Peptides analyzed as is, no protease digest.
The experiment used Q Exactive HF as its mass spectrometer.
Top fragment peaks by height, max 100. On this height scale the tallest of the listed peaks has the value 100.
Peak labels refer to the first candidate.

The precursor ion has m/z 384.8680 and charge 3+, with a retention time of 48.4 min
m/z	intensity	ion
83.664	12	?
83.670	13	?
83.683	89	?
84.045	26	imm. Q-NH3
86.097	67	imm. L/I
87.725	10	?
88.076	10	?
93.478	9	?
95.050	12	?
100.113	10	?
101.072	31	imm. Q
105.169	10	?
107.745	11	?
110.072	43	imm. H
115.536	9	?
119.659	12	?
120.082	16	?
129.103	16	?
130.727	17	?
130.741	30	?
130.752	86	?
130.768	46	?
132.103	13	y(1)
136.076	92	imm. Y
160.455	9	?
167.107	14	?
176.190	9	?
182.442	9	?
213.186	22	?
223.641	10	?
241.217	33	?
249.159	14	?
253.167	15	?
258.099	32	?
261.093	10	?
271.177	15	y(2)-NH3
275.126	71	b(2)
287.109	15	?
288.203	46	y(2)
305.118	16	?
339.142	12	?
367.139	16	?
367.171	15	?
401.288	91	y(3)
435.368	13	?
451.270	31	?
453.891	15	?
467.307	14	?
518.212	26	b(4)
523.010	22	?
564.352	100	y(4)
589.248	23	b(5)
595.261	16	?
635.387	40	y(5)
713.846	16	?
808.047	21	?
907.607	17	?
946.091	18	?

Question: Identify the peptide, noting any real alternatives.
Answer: HHQDAYIRI (near certain)

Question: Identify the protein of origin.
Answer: Engulfment and cell motility protein 1 (ELMO1, Q92556), residues 390 to 398.

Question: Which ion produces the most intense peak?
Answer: The peak at m/z 564.352 belongs to y(4), i.e. the last 4 residues (YIRI), charge 1+.

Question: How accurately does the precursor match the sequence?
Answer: Error -1.2 ppm vs. calculated m/z 384.8685.